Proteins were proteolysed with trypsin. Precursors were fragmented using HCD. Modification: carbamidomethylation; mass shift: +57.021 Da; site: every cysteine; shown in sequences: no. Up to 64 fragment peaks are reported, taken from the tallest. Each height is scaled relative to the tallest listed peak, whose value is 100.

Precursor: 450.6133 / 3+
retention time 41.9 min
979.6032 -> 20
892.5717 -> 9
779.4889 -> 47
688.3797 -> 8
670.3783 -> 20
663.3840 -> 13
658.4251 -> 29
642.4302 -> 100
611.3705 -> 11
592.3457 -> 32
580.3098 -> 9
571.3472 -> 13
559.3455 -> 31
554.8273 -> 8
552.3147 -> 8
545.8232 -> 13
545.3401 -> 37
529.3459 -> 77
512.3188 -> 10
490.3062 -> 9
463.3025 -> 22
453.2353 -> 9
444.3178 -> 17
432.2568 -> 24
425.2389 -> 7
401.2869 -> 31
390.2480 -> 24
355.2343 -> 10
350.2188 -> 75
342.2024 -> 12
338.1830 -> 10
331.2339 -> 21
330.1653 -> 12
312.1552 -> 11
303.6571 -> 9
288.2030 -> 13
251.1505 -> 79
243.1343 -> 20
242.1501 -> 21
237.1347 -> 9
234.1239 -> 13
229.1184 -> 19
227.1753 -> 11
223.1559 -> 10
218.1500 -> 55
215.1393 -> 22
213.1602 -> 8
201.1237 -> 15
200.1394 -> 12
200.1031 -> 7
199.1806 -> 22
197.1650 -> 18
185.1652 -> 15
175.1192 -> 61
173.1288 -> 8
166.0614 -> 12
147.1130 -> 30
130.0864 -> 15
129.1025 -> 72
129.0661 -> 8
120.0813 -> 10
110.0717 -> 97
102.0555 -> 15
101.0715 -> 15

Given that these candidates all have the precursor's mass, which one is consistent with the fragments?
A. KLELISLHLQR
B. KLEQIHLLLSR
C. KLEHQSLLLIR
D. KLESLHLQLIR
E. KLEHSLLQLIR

Answer: D

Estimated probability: 0.99
Annotated peaks:
m/z 175.12: y1
m/z 288.20: y2
m/z 401.29: y3
m/z 529.35: y4
m/z 642.43: y5
m/z 779.49: y6
m/z 390.25: y6++
m/z 892.57: y7
m/z 979.60: y8
m/z 490.31: y8++
m/z 554.83: y9++
m/z 611.37: y10++
m/z 571.35: b5
m/z 512.32: y4-NH3
m/z 545.82: y9-H2O++
m/z 312.16: LES-H2O internal
m/z 330.17: LES internal
m/z 338.18: SLH internal
m/z 355.23: LQL internal
m/z 101.07: immonium Q
m/z 102.06: immonium E
m/z 110.07: immonium H
Probable co-eluting peptide: IHVLEAQDLIAK/3 at m/z 450.60, with y1 147.11, y2 218.15, b2 251.15, y3 331.23, b3 350.22, y4 444.32, b4 463.30, y5 559.35, b5 592.35, b6 663.38